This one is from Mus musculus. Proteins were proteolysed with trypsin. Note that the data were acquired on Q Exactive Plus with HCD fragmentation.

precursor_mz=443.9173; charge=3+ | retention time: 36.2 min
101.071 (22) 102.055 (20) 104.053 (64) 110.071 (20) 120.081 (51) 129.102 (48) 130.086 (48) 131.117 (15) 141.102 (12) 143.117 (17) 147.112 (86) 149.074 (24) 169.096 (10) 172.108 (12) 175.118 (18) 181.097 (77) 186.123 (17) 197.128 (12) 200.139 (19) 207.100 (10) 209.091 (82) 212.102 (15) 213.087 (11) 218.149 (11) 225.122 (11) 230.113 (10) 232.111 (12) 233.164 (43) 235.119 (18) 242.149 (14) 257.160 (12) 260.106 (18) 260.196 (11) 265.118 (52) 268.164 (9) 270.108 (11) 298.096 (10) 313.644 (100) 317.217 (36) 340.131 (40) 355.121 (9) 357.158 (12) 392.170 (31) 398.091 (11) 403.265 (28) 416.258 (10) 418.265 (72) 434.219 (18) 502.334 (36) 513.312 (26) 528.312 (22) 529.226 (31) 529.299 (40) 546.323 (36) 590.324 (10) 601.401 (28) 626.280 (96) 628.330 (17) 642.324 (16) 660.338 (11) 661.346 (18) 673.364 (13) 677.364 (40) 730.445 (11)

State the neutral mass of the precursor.
Evaluating 3 × (m/z − 1.00728) gives 1328.730 Da.

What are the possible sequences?
1) IQEAGTEVVK[+57.0215]AK (prob. 90%)

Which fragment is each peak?
| m/z | ion |
|---|---|
| 147.112 | y1 |
| 218.149 | y2 |
| 403.265 | y3 |
| 502.334 | y4 |
| 601.401 | y5 |
| 730.445 | y6 |
| 242.149 | b2 |
| 129.102 | y1-H2O |
| 130.086 | y1-NH3 |
| 200.139 | y2-H2O |
| 225.122 | b2-NH3 |
| 101.071 | immonium Q |
| 102.055 | immonium E |

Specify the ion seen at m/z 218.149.
The annotation at m/z 218.149 is y2, which stands for the last 2 residues (AK), charge 1+.